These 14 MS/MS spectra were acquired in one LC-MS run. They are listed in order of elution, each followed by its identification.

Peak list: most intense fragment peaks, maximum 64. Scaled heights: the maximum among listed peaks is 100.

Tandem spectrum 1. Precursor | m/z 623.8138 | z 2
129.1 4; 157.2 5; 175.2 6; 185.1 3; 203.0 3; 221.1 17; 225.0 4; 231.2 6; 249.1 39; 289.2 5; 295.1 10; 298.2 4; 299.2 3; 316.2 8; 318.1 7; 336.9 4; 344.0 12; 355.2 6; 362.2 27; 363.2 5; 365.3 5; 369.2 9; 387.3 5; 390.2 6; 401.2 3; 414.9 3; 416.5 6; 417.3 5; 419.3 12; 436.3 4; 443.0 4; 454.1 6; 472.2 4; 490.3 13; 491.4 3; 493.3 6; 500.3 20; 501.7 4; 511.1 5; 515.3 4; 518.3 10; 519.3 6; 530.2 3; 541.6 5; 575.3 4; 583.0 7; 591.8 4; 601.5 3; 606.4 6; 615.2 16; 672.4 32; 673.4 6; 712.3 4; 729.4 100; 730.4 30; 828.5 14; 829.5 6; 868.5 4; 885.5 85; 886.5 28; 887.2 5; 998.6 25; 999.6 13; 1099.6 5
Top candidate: M(+15.99)TIGVGPGQTNR, 99%
Formula: C50H87N17O18S; Precursor error: -0.4 ppm; Intensity explained: 71%; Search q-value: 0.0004; Precursor neutral mass: 1245.613 Da
Matched peaks:
175.2  y1
289.2  y2
390.2  y3
672.4  y6
729.4  y7
828.5  y8
414.9  y8²⁺
885.5  y9
998.6  y10
1099.6  y11
249.1  b2
362.2  b3
419.3  b4
157.2  y1-H2O
868.5  y9-NH3
231.2  b2-H2O
401.2  b4-H2O
221.1  a2
490.3  a5
500.3  b5-H2O or y4-H2O
518.3  y4 or b5
363.2  b3 iso1
673.4  y6 iso1
730.4  y7 iso1
886.5  y9 iso1
999.6  y10 iso1

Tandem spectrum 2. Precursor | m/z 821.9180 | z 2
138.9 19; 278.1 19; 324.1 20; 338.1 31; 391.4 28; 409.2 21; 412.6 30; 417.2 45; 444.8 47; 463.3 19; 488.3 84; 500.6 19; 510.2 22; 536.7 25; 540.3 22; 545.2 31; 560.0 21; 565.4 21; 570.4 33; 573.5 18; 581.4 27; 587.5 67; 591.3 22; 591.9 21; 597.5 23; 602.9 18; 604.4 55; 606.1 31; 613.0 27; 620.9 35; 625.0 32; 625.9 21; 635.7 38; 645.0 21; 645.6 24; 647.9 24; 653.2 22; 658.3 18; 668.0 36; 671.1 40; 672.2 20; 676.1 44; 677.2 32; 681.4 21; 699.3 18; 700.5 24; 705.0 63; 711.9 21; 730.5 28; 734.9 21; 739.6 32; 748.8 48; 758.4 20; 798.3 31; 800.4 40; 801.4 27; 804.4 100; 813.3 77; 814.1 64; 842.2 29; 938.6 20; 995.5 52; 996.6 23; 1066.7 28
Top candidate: FSGGNNAGHTIVANGVK, 99%
Formula: C70H111N23O23; Precursor error: -0.5 ppm; Intensity explained: 25%; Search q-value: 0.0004; Precursor neutral mass: 1641.821 Da
Matched peaks:
417.2  y4
488.3  y5
587.5  y6
700.5  y7
801.4  y8
938.6  y9
995.5  y10
1066.7  y11
647.9  y13²⁺
705.0  y15²⁺
671.1  b14²⁺
699.3  b15²⁺
996.6  y10 iso1

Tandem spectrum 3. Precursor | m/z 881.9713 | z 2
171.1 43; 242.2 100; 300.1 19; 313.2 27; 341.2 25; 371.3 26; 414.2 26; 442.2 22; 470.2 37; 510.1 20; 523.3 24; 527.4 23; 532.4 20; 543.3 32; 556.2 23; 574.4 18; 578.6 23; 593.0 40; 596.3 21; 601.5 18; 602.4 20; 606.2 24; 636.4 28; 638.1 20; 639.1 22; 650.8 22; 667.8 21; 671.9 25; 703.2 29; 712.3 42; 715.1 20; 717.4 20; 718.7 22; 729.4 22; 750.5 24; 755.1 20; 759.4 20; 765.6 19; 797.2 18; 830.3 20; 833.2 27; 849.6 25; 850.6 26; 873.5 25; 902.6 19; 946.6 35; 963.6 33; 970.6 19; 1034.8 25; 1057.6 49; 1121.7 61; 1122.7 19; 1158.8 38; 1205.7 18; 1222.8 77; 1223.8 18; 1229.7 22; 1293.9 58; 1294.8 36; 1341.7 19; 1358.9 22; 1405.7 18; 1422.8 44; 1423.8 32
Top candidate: GLAVEATSANVNIM(+15.99)KTK, 99%
Formula: C74H131N21O26S; Precursor error: -0.8 ppm; Intensity explained: 47%; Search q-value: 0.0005; Precursor neutral mass: 1761.928 Da
Matched peaks:
636.4  y5
750.5  y6
849.6  y7
963.6  y8
1034.8  y9
1121.7  y10
1222.8  y11
1293.9  y12
1422.8  y13
712.3  y13²⁺
797.2  y15²⁺
171.1  b2
242.2  b3
341.2  b4
470.2  b5
729.4  b8
1205.7  y11-NH3
1405.7  y13-NH3
313.2  a4
523.3  y4 or b6-H2O
1122.7  y10 iso1
1223.8  y11 iso1
1294.8  y12 iso1
1423.8  y13 iso1

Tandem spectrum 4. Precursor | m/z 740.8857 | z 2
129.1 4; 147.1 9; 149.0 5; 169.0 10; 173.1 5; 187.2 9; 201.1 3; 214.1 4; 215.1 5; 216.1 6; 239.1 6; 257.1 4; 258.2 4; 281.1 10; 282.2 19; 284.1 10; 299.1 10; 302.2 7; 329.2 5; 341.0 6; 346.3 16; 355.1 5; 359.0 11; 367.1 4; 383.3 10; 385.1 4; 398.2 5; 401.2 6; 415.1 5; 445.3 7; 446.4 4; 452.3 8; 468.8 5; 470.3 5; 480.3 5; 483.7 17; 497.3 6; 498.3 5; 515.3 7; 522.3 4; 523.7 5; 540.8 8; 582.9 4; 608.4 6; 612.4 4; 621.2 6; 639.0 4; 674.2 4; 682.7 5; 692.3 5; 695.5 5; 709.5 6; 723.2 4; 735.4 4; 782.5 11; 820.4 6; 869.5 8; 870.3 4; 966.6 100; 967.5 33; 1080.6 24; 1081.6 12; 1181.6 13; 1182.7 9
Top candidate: VSLTNPSSSYVAQK, 99%
Formula: C64H105N17O23; Precursor error: -0.1 ppm; Intensity explained: 64%; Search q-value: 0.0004; Precursor neutral mass: 1479.757 Da
Matched peaks:
147.1  y1
346.3  y3
445.3  y4
608.4  y5
695.5  y6
782.5  y7
869.5  y8
966.6  y9
483.7  y9²⁺
1080.6  y10
540.8  y10²⁺
1181.6  y11
187.2  b2
401.2  b4
515.3  b5
612.4  b6
257.1  y2-H2O
258.2  y2-NH3
329.2  y3-NH3
169.0  b2-H2O
282.2  b3-H2O
383.3  b4-H2O
497.3  b5-H2O
870.3  y8 iso1
967.5  y9 iso1
1081.6  y10 iso1
1182.7  y11 iso1

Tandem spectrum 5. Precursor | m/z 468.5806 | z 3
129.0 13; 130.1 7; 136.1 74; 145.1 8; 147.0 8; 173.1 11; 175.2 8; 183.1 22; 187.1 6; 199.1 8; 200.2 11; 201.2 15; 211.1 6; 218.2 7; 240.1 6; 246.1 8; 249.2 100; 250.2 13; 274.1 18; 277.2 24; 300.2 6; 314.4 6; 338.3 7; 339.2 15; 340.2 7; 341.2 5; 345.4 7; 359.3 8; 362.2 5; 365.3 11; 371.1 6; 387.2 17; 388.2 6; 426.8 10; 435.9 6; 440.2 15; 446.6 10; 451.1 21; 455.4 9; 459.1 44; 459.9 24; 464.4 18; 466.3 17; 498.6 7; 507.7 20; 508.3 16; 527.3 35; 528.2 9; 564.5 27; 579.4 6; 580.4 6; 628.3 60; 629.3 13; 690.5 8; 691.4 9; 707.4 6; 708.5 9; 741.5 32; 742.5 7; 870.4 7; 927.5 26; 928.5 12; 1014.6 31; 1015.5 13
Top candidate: YIISGELTSGHAR, 99%
Formula: C61H98N18O20; Precursor error: -0.4 ppm; Intensity explained: 57%; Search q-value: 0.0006; Precursor neutral mass: 1402.720 Da
Matched peaks:
175.2  y1
246.1  y2
440.2  y4
527.3  y5
628.3  y6
741.5  y7
870.4  y8
435.9  y8²⁺
927.5  y9
464.4  y9²⁺
1014.6  y10
507.7  y10²⁺
339.2  y10³⁺
564.5  y11²⁺
277.2  b2
426.8  y8-H2O²⁺
455.4  y9-H2O²⁺
249.2  a2
136.1  imm(Y)
528.2  y5 iso1
629.3  y6 iso1
742.5  y7 iso1
928.5  y9 iso1
1015.5  y10 iso1

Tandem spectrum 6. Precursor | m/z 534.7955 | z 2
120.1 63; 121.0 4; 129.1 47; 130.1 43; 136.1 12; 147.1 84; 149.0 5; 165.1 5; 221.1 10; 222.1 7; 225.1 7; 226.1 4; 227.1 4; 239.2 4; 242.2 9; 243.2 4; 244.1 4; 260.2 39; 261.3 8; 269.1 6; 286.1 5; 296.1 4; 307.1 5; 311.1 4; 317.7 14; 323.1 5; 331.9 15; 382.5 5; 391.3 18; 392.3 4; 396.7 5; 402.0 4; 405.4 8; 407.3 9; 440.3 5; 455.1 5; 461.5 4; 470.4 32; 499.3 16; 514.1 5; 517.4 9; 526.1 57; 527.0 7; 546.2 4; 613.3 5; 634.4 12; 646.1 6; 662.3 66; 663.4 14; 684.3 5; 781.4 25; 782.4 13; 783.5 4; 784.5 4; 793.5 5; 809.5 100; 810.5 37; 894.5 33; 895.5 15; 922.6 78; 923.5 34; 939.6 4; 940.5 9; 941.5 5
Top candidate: ERVNYFLK, 99%
Formula: C50H77N13O13; Precursor error: +0.1 ppm; Intensity explained: 70%; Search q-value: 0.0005; Precursor neutral mass: 1067.576 Da
Matched peaks:
147.1  y1
260.2  y2
407.3  y3
684.3  y5
939.6  y7
470.4  y7²⁺
286.1  b2
499.3  b4
662.3  b5
331.9  b5²⁺
809.5  b6
922.6  b7
129.1  y1-H2O
242.2  y2-H2O
269.1  b2-NH3
634.4  a5
781.4  a6
526.1  p-H2O²⁺
120.1  imm(F)
136.1  imm(Y)
663.4  b5 iso1
810.5  b6 iso1
923.5  b7 iso1

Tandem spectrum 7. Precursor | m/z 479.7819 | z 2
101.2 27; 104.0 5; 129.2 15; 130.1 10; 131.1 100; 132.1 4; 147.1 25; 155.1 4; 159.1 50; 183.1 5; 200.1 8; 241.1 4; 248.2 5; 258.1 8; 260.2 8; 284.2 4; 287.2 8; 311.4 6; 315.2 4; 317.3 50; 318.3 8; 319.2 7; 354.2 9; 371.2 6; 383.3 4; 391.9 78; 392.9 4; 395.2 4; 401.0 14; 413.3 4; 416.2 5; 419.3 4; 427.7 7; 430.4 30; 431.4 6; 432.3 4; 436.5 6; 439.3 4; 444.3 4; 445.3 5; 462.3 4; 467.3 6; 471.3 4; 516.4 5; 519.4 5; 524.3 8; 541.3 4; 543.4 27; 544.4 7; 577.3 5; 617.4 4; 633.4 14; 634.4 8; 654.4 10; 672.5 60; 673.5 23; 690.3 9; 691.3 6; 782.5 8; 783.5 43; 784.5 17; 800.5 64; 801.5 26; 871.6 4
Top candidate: SAQELLGLK, 99%
Formula: C42H75N11O14; Precursor error: -0.3 ppm; Intensity explained: 73%; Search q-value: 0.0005; Precursor neutral mass: 957.549 Da
Matched peaks:
147.1  y1
260.2  y2
317.3  y3
430.4  y4
543.4  y5
672.5  y6
800.5  y7
401.0  y7²⁺
871.6  y8
159.1  b2
287.2  b3
416.2  b4
129.2  y1-H2O
413.3  y4-NH3
654.4  y6-H2O
782.5  y7-H2O
783.5  y7-NH3
391.9  y7-H2O²⁺
131.1  a2
431.4  y4 iso1
544.4  y5 iso1
673.5  y6 iso1
784.5  y7-NH3 iso1
801.5  y7 iso1

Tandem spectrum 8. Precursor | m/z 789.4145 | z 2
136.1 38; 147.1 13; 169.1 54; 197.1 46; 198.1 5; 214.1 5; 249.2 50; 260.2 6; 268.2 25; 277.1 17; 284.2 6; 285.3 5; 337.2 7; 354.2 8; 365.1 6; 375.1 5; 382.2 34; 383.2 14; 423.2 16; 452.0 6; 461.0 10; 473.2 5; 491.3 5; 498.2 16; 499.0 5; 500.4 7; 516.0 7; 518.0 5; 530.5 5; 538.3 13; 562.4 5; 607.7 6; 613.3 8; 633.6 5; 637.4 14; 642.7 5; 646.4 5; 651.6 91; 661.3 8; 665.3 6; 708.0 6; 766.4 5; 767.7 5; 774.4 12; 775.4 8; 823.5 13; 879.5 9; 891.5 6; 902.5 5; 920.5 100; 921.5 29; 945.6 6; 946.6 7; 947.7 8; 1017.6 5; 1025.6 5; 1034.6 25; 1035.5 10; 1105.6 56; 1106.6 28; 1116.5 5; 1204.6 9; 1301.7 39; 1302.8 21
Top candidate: YLPVANPGEVDYIK, 99%
Formula: C74H112N16O22; Precursor error: +0.5 ppm; Intensity explained: 58%; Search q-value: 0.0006; Precursor neutral mass: 1576.814 Da
Matched peaks:
147.1  y1
260.2  y2
423.2  y3
538.3  y4
637.4  y5
766.4  y6
823.5  y7
920.5  y8
461.0  y8²⁺
1034.6  y9
518.0  y9²⁺
1105.6  y10
1204.6  y11
1301.7  y12
651.6  y12²⁺
708.0  y13²⁺
277.1  b2
473.2  b4
902.5  y8-H2O
1017.6  y9-NH3
249.2  a2
921.5  y8 iso1
1035.5  y9 iso1
1106.6  y10 iso1
1302.8  y12 iso1

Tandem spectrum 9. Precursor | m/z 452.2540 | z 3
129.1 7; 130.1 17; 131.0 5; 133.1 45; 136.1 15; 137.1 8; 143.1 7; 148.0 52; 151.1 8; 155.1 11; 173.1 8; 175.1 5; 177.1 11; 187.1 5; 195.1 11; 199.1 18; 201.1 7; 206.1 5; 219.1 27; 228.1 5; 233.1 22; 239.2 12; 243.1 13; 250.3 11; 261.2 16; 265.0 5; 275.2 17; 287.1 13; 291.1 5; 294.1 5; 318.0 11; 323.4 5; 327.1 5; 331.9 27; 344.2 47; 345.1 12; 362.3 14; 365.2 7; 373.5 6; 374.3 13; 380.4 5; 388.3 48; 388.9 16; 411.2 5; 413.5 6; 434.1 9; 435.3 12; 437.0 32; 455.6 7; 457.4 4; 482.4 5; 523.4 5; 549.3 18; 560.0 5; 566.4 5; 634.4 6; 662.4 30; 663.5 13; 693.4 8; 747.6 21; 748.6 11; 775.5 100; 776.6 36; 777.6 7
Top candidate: ARHIALLPYTAE, 99%
Formula: C62H99N17O17; Precursor error: -0.2 ppm; Intensity explained: 48%; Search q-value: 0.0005; Precursor neutral mass: 1353.740 Da
Matched peaks:
148.0  y1
219.1  y2
693.4  y6
228.1  b2
365.2  b3
549.3  b5
275.2  b5²⁺
662.4  b6
331.9  b6²⁺
775.5  b7
388.3  b7²⁺
437.0  b8²⁺
130.1  y1-H2O
201.1  y2-H2O
136.1  imm(Y)
663.5  b6 iso1
776.6  b7 iso1

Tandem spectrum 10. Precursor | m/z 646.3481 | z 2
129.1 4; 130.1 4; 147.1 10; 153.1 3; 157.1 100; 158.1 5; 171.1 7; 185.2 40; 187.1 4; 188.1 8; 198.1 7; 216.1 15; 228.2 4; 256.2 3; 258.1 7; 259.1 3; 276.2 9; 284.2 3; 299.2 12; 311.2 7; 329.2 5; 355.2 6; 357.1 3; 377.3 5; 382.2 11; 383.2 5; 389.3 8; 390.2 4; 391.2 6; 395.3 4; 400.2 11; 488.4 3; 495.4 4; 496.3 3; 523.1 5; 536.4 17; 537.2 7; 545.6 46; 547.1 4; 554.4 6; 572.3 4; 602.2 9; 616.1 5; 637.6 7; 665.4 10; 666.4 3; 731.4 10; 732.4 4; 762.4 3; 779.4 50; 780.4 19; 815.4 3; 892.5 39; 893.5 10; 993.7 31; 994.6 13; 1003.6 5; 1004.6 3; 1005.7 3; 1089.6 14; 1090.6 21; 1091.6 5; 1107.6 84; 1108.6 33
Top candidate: AINTLNEFLEK, 99%
Formula: C58H94N14O19; Precursor error: -0.2 ppm; Intensity explained: 73%; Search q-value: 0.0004; Precursor neutral mass: 1290.682 Da
Matched peaks:
147.1  y1
276.2  y2
389.3  y3
536.4  y4
665.4  y5
779.4  y6
892.5  y7
993.7  y8
1107.6  y9
554.4  y9²⁺
185.2  b2
299.2  b3
400.2  b4
129.1  y1-H2O
258.1  y2-H2O
762.4  y6-NH3
1089.6  y9-H2O
1090.6  y9-NH3
382.2  b4-H2O
495.4  b5-H2O
157.1  a2
637.6  p-H2O²⁺
537.2  y4 iso1
666.4  y5 iso1
780.4  y6 iso1
893.5  y7 iso1
994.6  y8 iso1
1091.6  y9-NH3 iso1
1108.6  y9 iso1

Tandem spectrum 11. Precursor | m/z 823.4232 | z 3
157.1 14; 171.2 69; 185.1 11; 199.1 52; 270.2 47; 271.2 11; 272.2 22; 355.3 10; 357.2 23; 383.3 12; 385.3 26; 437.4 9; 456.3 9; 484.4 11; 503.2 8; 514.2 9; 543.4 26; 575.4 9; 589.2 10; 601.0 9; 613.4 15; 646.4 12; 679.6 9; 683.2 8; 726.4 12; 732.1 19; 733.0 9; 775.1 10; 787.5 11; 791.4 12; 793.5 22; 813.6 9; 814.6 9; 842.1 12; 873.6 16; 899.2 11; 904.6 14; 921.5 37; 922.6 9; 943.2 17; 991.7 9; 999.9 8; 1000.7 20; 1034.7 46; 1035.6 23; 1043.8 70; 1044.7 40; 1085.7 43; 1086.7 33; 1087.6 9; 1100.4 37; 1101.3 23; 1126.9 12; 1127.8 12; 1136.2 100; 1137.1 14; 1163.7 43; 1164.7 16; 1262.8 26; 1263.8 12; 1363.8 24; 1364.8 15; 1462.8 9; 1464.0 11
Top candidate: VVALSDSNGYVYDPDGIKLDTVK, 99%
Formula: C110H174N26O38; Precursor error: -0.2 ppm; Intensity explained: 45%; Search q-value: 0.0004; Precursor neutral mass: 2467.248 Da
Matched peaks:
575.4  y5
873.6  y8
437.4  y8²⁺
1085.7  y10
543.4  y10²⁺
601.0  y11²⁺
1363.8  y12
1462.8  y13
813.6  y14²⁺
842.1  y15²⁺
899.2  y16²⁺
999.9  y18²⁺
1043.8  y19²⁺
1100.4  y20²⁺
199.1  b2
270.2  b3
383.3  b4
1034.7  y19-H2O²⁺
171.2  a2
355.3  a4
732.1  y13²⁺ or b14-H2O²⁺
1086.7  y10 iso1
1364.8  y12 iso1

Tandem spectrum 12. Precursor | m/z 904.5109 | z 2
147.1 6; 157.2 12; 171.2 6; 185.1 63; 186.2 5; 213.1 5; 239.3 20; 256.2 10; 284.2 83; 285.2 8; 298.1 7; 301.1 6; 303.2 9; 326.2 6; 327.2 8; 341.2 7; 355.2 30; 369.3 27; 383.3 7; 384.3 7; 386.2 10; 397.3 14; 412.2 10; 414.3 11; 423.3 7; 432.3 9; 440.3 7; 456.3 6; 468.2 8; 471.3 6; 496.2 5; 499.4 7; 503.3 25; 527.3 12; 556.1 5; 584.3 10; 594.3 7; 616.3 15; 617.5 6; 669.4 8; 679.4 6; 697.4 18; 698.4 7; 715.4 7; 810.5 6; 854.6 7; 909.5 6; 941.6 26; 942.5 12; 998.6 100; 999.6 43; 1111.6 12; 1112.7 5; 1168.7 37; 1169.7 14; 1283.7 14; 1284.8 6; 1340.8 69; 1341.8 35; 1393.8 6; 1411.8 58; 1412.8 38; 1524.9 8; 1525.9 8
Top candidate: IAVIAGDGIGPEVIAEGVK, 99%
Formula: C81H138N20O26; Precursor error: -1.0 ppm; Intensity explained: 79%; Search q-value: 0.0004; Precursor neutral mass: 1807.007 Da
Matched peaks:
147.1  y1
303.2  y3
432.3  y4
503.3  y5
616.3  y6
715.4  y7
941.6  y9
471.3  y9²⁺
998.6  y10
1111.6  y11
1168.7  y12
1283.7  y13
1340.8  y14
1411.8  y15
1524.9  y16
185.1  b2
284.2  b3
397.3  b4
468.2  b5
697.4  b8
810.5  b9
414.3  y4-H2O
1393.8  y15-H2O
679.4  b8-H2O
157.2  a2
256.2  a3
369.3  a4
440.3  a5
669.4  a8
617.5  y6 iso1
942.5  y9 iso1
999.6  y10 iso1
1112.7  y11 iso1
1169.7  y12 iso1
1284.8  y13 iso1
1341.8  y14 iso1
1412.8  y15 iso1
1525.9  y16 iso1

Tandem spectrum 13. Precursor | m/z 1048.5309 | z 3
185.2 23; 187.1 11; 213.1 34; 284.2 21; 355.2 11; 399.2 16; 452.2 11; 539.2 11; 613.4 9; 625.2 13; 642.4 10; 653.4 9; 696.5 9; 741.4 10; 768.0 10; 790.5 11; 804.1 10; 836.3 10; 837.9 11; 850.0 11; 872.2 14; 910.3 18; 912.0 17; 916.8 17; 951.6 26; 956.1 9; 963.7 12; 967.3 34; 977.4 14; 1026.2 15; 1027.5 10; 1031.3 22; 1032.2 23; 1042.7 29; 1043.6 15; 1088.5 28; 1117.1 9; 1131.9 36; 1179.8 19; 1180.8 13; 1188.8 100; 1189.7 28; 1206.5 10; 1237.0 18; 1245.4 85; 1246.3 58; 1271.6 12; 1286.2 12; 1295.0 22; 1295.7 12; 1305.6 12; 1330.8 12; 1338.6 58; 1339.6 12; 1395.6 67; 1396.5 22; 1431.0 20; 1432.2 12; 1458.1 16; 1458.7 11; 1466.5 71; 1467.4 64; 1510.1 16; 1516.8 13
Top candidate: IVAANSVINSLENGLDTNIGEGGDRLSTGEK, 90%
Formula: C130H219N39O51; Precursor error: -1.1 ppm; Intensity explained: 49%; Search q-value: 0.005; Precursor neutral mass: 3142.571 Da
Matched peaks:
790.5  y7
910.3  y18²⁺
967.3  y19²⁺
1131.9  y22²⁺
1188.8  y23²⁺
1245.4  y24²⁺
1295.0  y25²⁺
1338.6  y26²⁺
1395.6  y27²⁺
1431.0  y28²⁺
1466.5  y29²⁺
213.1  b2
284.2  b3
355.2  b4
452.2  b5-NH3
539.2  b6-NH3
951.6  b10-H2O
185.2  a2
1042.7  p-H2O³⁺

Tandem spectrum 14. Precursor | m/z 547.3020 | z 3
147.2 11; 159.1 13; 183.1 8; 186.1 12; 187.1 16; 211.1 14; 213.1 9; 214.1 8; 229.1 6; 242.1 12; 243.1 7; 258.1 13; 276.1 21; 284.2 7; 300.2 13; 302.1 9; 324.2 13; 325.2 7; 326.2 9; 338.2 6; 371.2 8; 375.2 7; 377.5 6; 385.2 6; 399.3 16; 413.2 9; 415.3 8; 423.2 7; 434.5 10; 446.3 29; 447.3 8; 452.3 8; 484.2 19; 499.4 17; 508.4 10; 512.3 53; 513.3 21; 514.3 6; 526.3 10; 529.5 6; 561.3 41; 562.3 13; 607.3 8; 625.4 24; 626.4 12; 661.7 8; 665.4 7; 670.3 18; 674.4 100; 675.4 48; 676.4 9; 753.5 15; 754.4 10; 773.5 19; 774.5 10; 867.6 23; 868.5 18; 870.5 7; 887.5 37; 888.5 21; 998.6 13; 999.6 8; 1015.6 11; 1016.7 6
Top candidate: VSDPLLQNVLDAVEK, 99%
Formula: C72H122N18O25; Precursor error: +0.8 ppm; Intensity explained: 70%; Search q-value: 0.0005; Precursor neutral mass: 1638.884 Da
Matched peaks:
147.2  y1
276.1  y2
375.2  y3
446.3  y4
561.3  y5
674.4  y6
773.5  y7
887.5  y8
1015.6  y9
508.4  y9²⁺
670.3  y12²⁺
187.1  b2
302.1  b3
399.3  b4
512.3  b5
625.4  b6
753.5  b7
377.5  b7²⁺
867.6  b8
434.5  b8²⁺
870.5  y8-NH3
499.4  y9-H2O²⁺
284.2  b3-H2O
607.3  b6-H2O
159.1  a2
371.2  a4
447.3  y4 iso1
513.3  b5 iso1
562.3  y5 iso1
626.4  b6 iso1
675.4  y6 iso1
774.5  y7 iso1
888.5  y8 iso1
1016.7  y9 iso1

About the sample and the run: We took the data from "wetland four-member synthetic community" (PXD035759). The sample: organism: Ruminiclostridium cellulolyticum + Desulfovibrio vulgaris + Methanospirillum hungatei + Methanosaeta concilii; strain: H10 + Hildenborough + JF-1 + GP6; material: cells (quad-culture cell pellet); medium: modified VM medium with 10 g/L cellulose. Proteolysis: trypsin. Fragmentation: HCD; instrument: LTQ Orbitrap Elite. MS2 resolution: low (0.5 m/z tolerance).